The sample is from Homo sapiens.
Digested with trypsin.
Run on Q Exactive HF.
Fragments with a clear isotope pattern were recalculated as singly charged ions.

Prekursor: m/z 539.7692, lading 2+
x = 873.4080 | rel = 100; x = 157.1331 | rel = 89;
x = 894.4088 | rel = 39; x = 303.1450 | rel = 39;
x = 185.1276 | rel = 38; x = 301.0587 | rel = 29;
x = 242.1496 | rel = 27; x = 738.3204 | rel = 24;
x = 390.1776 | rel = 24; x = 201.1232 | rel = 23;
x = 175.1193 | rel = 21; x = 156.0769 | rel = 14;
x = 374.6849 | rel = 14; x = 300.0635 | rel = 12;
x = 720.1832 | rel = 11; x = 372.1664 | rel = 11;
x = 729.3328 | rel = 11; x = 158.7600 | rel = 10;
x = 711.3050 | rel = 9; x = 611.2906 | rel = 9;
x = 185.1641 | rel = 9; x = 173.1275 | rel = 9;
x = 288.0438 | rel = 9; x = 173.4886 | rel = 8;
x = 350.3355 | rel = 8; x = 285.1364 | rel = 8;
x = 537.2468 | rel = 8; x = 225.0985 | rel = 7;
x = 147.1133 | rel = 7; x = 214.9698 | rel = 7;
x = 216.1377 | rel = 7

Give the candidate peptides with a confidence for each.
ALGVSNFSHF (confidence 0.99)

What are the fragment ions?
a2 at 157.1331, y8 at 894.4088, y2 at 303.1450, b2 at 185.1276, b3 at 242.1496, y6 at 738.3204, y3 at 390.1776, y3-H2O at 372.1664, y2-H2O at 285.1364, y4 at 537.2468, int. SH at 225.0985

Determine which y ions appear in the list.
y2, y3, y4, y6 and y8.

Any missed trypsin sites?
No missed sites.

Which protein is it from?
Aldo-keto reductase family 1 member B10 (AKR1B10, O60218), residues 156 to 165.

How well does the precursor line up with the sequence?
Theoretical m/z 539.7694; mass error -0.5 ppm.